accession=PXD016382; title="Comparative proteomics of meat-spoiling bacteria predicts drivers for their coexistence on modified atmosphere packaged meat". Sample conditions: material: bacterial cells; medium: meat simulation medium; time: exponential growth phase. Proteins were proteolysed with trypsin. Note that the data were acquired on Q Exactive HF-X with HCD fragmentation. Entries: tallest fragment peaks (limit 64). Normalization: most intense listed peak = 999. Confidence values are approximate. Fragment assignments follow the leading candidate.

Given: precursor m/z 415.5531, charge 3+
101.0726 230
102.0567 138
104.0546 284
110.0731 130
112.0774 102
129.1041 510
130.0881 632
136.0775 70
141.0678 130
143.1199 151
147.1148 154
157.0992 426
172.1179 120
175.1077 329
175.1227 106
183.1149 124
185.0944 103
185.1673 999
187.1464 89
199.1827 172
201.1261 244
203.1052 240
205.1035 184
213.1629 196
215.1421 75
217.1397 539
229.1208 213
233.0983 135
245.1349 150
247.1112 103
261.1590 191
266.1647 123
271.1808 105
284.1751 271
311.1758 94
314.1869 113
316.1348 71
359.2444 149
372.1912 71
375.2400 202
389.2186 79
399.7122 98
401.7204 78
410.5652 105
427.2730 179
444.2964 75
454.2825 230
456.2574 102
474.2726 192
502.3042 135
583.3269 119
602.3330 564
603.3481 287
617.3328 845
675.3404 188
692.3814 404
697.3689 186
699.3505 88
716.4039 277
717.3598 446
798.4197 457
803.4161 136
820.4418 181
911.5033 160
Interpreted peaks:
- y1-NH3, 130.0881
- y1-H2O, 129.1041
- y7, 798.4197
- a2, 175.1077
- Imm-M, 104.0546
- y2, 284.1751
- b2, 203.1052
- y4, 454.2825
- y6, 697.3689
- y8, 911.5033
- y1, 147.1148
- Imm-E, 102.0567
- Imm-H, 110.0731
- y2-H2O, 266.1647
- y5, 583.3269
- b2-H2O, 185.0944
- y8++, 456.2574
- y7++, 399.7122
- b3-H2O, 316.1348
First choice: TTMLTNEGIHK
Conf.: confident, 99%
PTMs: none; Theoretical neutral mass: 1243.6231 Da; Error: +11.5 ppm; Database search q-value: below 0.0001